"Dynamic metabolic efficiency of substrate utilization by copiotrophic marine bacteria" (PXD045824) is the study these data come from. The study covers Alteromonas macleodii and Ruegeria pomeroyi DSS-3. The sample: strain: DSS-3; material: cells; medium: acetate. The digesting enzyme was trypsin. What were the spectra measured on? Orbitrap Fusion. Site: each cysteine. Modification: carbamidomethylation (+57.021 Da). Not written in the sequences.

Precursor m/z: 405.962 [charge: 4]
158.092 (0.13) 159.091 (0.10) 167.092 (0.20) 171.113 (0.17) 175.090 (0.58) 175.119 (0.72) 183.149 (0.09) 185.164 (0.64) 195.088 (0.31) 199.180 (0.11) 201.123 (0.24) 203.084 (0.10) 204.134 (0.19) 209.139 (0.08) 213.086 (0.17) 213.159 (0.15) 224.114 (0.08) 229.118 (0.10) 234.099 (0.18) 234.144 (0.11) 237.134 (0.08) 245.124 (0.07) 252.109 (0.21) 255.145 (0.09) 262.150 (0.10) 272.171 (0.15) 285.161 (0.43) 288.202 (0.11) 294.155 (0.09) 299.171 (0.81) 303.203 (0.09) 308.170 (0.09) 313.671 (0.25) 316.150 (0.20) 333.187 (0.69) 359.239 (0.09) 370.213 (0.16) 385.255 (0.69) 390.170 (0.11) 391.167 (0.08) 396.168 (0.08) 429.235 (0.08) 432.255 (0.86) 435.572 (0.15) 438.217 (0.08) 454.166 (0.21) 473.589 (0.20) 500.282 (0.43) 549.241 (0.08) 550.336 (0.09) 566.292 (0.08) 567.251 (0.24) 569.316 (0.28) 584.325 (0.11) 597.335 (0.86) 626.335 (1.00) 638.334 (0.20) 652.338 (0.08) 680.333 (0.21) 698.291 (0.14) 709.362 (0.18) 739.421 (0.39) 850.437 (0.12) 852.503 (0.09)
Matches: {"AMGGHSDLLLGHVASR": "99%"}
Chemical formula: C68H113N23O21S | Bonds covered: 11 of 15 | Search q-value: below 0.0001 | Measured neutral mass: 1619.819 Da | Residues whose order the peaks leave open: A1-M2, S6-L8
Ion assignments:
* 158.09 = y1-NH3
* 167.09 = int GH-CO
* 171.11 = int LG
* 175.09 = a2
* 175.12 = y1
* 195.09 = int GH
* 201.12 = int DL-CO
* 203.08 = b2
* 209.14 = int HV-CO
* 229.12 = int DL
* 237.13 = int HV
* 245.12 = y2-NH3
* 252.11 = int GGH
* 262.15 = y2
* 285.16 = y5++
* 294.16 = int GHV
* 308.17 = int LGH
* 313.67 = y6++
* 316.15 = int SDL
* 333.19 = y3
* 370.21 = y7++
* 429.24 = int SDLL
* 432.26 = y4
* 435.57 = y12+++
* 473.59 = y14+++
* 569.32 = y5
* 584.33 = y11++
* 626.34 = y6
* 739.42 = y7
* 852.50 = y8